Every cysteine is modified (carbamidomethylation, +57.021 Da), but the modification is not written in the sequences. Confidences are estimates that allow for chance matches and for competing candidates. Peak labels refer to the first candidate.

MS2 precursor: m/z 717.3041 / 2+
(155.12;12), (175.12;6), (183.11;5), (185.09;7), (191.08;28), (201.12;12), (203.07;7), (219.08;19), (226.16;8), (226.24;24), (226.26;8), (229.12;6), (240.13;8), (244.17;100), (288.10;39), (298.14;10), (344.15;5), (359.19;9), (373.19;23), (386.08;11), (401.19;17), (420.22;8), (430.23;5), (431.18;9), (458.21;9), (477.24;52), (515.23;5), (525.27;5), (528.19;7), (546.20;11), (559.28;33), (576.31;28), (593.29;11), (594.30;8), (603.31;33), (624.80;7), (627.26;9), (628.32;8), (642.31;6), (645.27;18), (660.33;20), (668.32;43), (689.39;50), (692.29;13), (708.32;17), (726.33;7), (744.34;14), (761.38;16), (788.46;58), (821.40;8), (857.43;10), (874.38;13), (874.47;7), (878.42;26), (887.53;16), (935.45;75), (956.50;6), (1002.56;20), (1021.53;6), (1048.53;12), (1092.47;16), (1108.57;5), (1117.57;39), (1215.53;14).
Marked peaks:
- y2, 244.17
- y3, 359.19
- y5, 593.29
- y6, 708.32
- y7, 821.40
- y8, 878.42
- y9, 935.45
- y10, 1048.53
- y11, 1215.53
- b2, 219.08
- b3, 386.08
- y2-H2O, 226.16
- y11-H3PO4(2+), 559.28
- y12-H3PO4(2+), 624.80
- b3-H3PO4, 288.10
- b4-H3PO4, 401.19
- b5-H3PO4, 458.21
- b6-H3PO4, 515.23
- b7-H3PO4, 628.32
- b11-H3PO4, 1092.47
- a2, 191.08
- p-H3PO4(2+), 668.32
- internal-LD-CO, 201.12
- internal-LD, 229.12
Candidate peptides:
  SMS[Phospho]LGGLDYADPK (0.99)
Modified residues: phosphorylation on S3 | Calculated monoisotopic mass: 1432.5945 Da | Matched intensity: 46% | Source protein: UDP-arabinose 4-epimerase 1 (MUR4, Q9SA77) | Residues: 16-28 | Taxon: Arabidopsis thaliana | Order not shown by the fragments: S1-M2, Y9-A10, P12-K13

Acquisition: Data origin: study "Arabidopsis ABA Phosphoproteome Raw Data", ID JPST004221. The biological source of the sample is Arabidopsis thaliana. The sample: strain: Col-0; genotype: wild type; material: root; treatment: abscisic acid (ABA); dose: 50 µM; time: 0 min; extract: phosphopeptide enrichment (HAMMOC). For digestion, trypsin was used. Spectra from Q Exactive, fragmentation method HCD.